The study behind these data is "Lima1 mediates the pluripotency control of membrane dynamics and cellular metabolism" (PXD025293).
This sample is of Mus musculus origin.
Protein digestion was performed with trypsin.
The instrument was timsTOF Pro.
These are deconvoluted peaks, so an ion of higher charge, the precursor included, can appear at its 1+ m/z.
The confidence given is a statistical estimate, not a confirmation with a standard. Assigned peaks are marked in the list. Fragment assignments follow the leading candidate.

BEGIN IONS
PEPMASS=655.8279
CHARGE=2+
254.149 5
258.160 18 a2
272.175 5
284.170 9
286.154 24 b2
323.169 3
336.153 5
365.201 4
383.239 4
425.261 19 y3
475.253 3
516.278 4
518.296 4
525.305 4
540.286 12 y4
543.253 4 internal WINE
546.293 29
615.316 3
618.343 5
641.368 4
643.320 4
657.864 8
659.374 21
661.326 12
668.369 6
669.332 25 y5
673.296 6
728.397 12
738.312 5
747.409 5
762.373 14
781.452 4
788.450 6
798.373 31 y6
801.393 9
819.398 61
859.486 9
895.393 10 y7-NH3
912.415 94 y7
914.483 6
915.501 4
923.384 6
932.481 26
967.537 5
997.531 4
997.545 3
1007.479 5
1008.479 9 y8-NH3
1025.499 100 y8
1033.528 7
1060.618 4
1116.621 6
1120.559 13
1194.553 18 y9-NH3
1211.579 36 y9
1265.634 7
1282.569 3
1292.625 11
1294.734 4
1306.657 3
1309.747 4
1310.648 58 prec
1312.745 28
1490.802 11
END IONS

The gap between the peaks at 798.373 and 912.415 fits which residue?
The difference is 114.042, which corresponds to asparagine (N), residue mass 114.043.

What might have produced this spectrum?
VWINEEDHLR
Confidence: 99%